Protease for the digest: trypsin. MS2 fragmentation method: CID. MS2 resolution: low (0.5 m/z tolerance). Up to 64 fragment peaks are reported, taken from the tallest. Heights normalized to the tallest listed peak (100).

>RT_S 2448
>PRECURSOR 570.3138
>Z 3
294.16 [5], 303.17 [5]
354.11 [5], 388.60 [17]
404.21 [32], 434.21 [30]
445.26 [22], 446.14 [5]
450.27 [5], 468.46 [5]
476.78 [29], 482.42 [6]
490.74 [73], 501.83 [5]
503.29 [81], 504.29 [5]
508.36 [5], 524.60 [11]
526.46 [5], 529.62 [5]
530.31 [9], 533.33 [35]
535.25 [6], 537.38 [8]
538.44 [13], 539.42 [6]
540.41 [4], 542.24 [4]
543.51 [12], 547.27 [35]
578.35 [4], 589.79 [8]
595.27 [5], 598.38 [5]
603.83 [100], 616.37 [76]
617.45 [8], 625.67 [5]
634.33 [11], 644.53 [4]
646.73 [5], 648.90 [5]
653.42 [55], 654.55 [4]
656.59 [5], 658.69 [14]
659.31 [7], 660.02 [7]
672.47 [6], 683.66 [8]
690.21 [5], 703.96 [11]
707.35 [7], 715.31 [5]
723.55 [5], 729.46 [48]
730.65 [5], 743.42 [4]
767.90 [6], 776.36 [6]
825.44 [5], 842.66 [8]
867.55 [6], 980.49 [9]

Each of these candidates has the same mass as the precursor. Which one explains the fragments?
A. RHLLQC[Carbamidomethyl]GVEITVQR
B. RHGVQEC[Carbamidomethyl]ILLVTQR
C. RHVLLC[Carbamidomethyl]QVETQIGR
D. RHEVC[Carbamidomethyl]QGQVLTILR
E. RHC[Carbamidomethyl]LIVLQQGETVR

The answer is B. Matched fragment ions of the b and y series: 11 for A, 21 for B, 4 for C, 9 for D and 3 for E.

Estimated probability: 99%
Fragment matches:
303.17 → y2
404.21 → y3
503.29 → y4
616.37 → y5
729.46 → y6
842.66 → y7
501.83 → y8^2
294.16 → b2
450.27 → b4
578.35 → b5
707.35 → b6
434.21 → b7^2
980.49 → b8
490.74 → b8^2
547.27 → b9^2
603.83 → b10^2
653.42 → b11^2
703.96 → b12^2
598.38 → y5-H2O
538.44 → b9-H2O^2
504.29 → y4 isotope
617.45 → y5 isotope
730.65 → y6 isotope